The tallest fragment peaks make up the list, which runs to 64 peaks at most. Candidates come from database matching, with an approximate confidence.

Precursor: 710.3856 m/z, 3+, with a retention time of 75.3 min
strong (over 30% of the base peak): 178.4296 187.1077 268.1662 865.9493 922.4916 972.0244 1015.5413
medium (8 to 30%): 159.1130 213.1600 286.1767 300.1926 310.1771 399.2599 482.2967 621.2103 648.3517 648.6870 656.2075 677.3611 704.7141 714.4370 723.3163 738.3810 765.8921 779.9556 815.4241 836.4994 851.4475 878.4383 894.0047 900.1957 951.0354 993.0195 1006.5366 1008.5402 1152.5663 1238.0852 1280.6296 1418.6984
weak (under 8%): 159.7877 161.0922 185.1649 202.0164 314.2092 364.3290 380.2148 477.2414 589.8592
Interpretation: VSVLTVLHQDWLNGKEYK - 99%
Modified residues: none
Matched intensity: 68%
Backbone bonds with an ion: 10 of 17
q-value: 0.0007
Order taken from the database: L7-H8, D10-L12, N13-E16, Y17-K18
Fragment assignments: y2 at 310.1771; y6 at 738.3810; y9 at 1152.5663; y10 at 1280.6296; y12^2+ at 765.8921; y13^2+ at 815.4241; y14^2+ at 865.9493; y15^2+ at 922.4916; y16^2+ at 972.0244; y16^3+ at 648.3517; y17^2+ at 1015.5413; y17^3+ at 677.3611; b2 at 187.1077; b3 at 286.1767; b4 at 399.2599; y17-H2O^2+ at 1006.5366; b3-H2O at 268.1662; b5-H2O at 482.2967; a2 at 159.1130; prec-NH3^3+ at 704.7141; internal VL-CO at 185.1649; internal VL at 213.1600; internal SVL at 300.1926; internal VLT at 314.2092; y16^3+ isotope at 648.6870

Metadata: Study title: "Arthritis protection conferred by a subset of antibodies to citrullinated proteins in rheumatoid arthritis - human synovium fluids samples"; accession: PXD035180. Sample origin: Homo sapiens. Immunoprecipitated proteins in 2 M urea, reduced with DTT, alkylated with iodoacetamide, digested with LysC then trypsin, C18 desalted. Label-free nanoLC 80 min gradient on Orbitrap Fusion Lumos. Conditions of this sample: material: synovial fluid, immunoprecipitated; clinical group: rheumatoid arthritis. Digested with trypsin. Which instrument and fragmentation? Orbitrap Fusion Lumos and HCD.